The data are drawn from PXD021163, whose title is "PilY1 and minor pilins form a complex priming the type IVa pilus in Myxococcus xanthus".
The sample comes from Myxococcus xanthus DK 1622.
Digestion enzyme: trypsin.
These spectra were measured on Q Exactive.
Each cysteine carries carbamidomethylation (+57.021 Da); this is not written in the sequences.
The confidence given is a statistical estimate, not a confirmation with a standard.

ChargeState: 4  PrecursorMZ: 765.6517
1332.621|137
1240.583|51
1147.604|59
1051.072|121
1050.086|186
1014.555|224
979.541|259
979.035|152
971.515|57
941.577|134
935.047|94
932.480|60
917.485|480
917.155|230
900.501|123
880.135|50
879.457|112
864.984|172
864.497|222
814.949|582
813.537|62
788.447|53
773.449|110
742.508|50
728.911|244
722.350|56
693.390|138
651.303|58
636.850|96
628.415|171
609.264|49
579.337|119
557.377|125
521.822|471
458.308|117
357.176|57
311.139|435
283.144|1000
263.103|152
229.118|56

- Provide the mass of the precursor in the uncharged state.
  3058.578 Da, calculated as (m/z − 1.00728) × 4.

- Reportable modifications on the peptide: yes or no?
  Nope.

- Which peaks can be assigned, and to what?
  {"773.449": "y7", "521.822": "y9++", "579.337": "y10++", "636.850": "y11++", "693.390": "y12++", "728.911": "y13++", "814.949": "y15++", "864.497": "y16++", "979.035": "y19++", "1014.555": "y20++", "1050.086": "y21++", "879.457": "y26+++", "917.155": "y27+++", "971.515": "y28+++", "311.139": "b2", "1332.621": "b13", "283.144": "a2", "229.118": "int(LD)", "917.485": "y27+++ isotope", "979.541": "y19++ isotope"}

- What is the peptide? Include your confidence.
  * FYLDVEGHAASAAVTAALDDIRPLTSSLR [confident, 99%]